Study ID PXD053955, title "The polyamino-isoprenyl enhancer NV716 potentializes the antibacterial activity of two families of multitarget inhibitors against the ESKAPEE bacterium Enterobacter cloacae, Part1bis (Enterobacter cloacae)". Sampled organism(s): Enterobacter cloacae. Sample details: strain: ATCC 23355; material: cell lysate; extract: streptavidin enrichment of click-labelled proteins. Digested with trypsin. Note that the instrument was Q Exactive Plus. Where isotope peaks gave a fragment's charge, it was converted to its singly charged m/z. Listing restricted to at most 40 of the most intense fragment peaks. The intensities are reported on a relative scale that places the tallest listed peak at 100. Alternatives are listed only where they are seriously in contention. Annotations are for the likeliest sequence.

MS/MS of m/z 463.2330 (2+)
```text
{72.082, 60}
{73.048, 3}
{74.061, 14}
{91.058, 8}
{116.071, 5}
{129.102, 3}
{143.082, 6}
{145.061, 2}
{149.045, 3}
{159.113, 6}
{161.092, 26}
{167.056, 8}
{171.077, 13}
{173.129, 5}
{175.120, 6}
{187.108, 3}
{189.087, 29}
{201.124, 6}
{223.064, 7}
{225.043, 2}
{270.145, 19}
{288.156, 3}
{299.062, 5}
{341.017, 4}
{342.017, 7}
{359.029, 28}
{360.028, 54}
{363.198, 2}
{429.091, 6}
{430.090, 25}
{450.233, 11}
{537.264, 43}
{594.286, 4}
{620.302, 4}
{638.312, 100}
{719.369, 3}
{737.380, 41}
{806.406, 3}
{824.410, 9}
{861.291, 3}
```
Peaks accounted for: y1 175.120, y3 363.198, y4 450.233, y5 537.264, y6 638.312, y7 737.380, y8 824.410, b2 189.087, b3 288.156, y6-H2O 620.302, y7-H2O 719.369, y8-H2O 806.406, b2-H2O 171.077, b3-H2O 270.145, a1 74.061, a2 161.092, int SV-CO 159.113, int VT-CO 173.129, int SV 187.108, int VT 201.124, V immonium 72.082
Peptide candidates:
1. TSVTSSTSR (confidence 0.99)
Modifications: none
Chemical formula: C35H64N12O17
Error: +0.2 ppm
Backbone bonds with an ion: 7 of 8
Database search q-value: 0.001
Protein match: Orotidine 5'-phosphate decarboxylase (pyrF, A0A157BHI2)
Neutral mass: 924.451 Da
Residues whose order the peaks leave open: T7-S8